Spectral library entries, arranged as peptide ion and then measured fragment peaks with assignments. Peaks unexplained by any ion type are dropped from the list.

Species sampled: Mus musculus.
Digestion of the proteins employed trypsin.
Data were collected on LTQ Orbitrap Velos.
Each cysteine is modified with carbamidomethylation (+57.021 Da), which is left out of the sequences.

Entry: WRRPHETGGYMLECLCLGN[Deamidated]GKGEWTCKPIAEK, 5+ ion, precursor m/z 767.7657
102.055 55 <immonium E>
129.102 171 <y_1-H2O>
133.043 425 <immonium C(cam)>
147.113 99 <y_1>
246.128 155 <int CL-CO>
274.122 106 <int CL>
290.080 94 <int EC>
347.194 123 <y_3>
538.594 68 <b_13+++>
557.331 309 <y_5>
620.802 351 <b_10++>
685.424 78 <y_6>
686.323 880 <b_11++>
742.865 577 <b_12++>
752.387 228 <y_13++>
807.387 999 <b_13++>
829.405 133 <y_15-H2O++>
838.411 622 <y_15++>
845.456 73 <y_7>
885.939 66 <y_16-H2O++>
887.401 333 <b_14++>
887.904 420 <b_14++ iso1>
894.951 302 <y_16++>
943.942 333 <b_15++>
946.505 76 <y_8>
965.959 53 <y_17-H2O++>
966.461 158 <y_17-NH3++>
974.968 383 <y_17++>
1023.957 102 <b_16++>
1024.466 150 <b_16++ iso1>
1031.513 134 <y_18++>
1111.526 66 <y_19++>
1318.652 85 <y_11>
Chance of being right: 0.98